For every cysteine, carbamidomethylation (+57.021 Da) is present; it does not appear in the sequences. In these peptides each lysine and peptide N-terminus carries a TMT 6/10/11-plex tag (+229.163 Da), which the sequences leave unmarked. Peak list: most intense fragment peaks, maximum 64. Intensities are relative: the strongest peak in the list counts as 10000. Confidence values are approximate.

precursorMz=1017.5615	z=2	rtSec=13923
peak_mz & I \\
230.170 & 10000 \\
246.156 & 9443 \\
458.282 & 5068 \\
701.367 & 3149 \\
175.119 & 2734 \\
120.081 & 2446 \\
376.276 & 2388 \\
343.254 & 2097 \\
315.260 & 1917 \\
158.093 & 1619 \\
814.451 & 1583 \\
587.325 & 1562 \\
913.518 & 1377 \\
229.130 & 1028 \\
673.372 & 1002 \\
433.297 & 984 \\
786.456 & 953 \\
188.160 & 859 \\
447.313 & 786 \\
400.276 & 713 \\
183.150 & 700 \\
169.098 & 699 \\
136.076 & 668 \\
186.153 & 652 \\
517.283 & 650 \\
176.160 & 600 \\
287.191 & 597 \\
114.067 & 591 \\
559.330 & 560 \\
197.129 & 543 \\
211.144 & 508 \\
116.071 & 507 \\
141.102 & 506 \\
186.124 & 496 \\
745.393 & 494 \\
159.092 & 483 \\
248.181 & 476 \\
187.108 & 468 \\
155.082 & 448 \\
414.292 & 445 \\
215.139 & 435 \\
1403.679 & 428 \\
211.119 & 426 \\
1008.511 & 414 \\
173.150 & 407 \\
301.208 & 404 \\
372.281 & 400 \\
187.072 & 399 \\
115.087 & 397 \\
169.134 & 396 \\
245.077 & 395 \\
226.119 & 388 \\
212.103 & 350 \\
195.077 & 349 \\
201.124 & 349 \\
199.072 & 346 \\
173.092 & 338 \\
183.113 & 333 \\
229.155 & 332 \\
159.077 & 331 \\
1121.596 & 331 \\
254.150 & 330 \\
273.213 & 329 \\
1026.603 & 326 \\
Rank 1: LDENIVLSFAGLTADAR (very strong)
PTMs: only the fixed ones
Chemical formula: C87[13C]4H149N22[15N]O29
Intensity explained: 71%
Cleavages seen: 9 of 16
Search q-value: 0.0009
Observed mass: 2033.108 Da
Residues whose order the peaks leave open: S8-D15
Peak annotations:
mz,ion
230.17,tag ion
246.16,y2
458.28,b2
701.37,b4
175.12,y1
120.08,immonium F
343.25,b1
315.26,a1
158.09,y1-NH3
814.45,b5
587.33,b3
913.52,b6
229.13,y2-NH3
673.37,a4
786.46,a5
559.33,a3
197.13,int. LT-H2O
155.08,int. TA-H2O
215.14,int. LT
1008.51,y10
187.07,int. AD
245.08,int. DE
201.12,int. LS
173.09,int. TA
183.11,int. LS-H2O
159.08,int. AD-CO
1121.60,y11
1026.60,b7

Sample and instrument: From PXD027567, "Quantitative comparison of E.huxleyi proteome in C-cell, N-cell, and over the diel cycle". Taxonomy: Emiliania huxleyi. Proteolysis: trypsin. Mass spectrometer Q Exactive HF, fragmentation HCD.